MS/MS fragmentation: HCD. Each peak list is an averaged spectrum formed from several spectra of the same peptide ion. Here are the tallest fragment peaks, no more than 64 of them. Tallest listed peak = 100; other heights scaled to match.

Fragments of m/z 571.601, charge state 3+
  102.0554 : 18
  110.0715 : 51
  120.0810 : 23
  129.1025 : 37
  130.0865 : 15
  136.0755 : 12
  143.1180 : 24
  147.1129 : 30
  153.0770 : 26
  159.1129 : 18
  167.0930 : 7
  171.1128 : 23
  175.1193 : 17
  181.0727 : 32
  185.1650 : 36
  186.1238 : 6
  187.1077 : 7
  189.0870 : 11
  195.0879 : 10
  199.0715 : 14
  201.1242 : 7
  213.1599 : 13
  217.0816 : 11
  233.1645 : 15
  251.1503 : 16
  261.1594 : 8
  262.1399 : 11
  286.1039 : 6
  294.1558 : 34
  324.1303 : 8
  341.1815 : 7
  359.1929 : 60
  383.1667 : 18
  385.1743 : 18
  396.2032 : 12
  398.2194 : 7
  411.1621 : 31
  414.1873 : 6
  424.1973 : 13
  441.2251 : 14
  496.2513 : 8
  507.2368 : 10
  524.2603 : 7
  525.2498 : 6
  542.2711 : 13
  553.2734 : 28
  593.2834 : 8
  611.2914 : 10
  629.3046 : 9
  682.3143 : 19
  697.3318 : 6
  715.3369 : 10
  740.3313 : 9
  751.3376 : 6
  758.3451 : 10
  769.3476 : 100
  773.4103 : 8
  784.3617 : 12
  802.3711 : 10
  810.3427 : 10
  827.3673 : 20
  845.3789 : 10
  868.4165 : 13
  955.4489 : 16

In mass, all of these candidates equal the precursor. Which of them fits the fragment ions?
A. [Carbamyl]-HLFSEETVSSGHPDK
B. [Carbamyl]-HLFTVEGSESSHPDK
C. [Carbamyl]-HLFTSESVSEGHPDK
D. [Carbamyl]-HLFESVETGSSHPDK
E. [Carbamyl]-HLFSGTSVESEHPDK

Which one? C, [Carbamyl]-HLFTSESVSEGHPDK. For the b and y ions, the match counts are 9 for A, 8 for B, 17 for C, 7 for D and 8 for E.

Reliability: 0.99
Peak assignments: {"y1": 147.1129, "y2": 262.1399, "y3": 359.1929, "y4": 496.2513, "y5": 553.2734, "y6": 682.3143, "y7": 769.3476, "y7(2+)": 385.1743, "y8": 868.4165, "y9": 955.4489, "b1": 181.0727, "b2": 294.1558, "b3": 441.2251, "b4": 542.2711, "b5": 629.3046, "b6": 758.3451, "b7": 845.3789, "y1-H2O": 129.1025, "y1-NH3": 130.0865, "y3-H2O": 341.1815, "y7-H2O": 751.3376, "b4-H2O": 524.2603, "b5-H2O": 611.2914, "b6-H2O": 740.3313, "b7-H2O": 827.3673, "b7-H2O(2+)": 414.1873, "b9-H2O(2+)": 507.2368, "a1": 153.0770, "internal-SV-CO": 159.1129, "internal-GH-CO": 167.0930, "internal-SV": 187.1077, "internal-TS": 189.0870, "internal-GH": 195.0879, "internal-SE-H2O": 199.0715, "internal-SE": 217.0816, "internal-LF-CO": 233.1645, "internal-LF": 261.1594, "internal-EGH": 324.1303, "internal-SEGH": 411.1621, "imm(E)": 102.0554, "imm(H)": 110.0715, "imm(F)": 120.0810}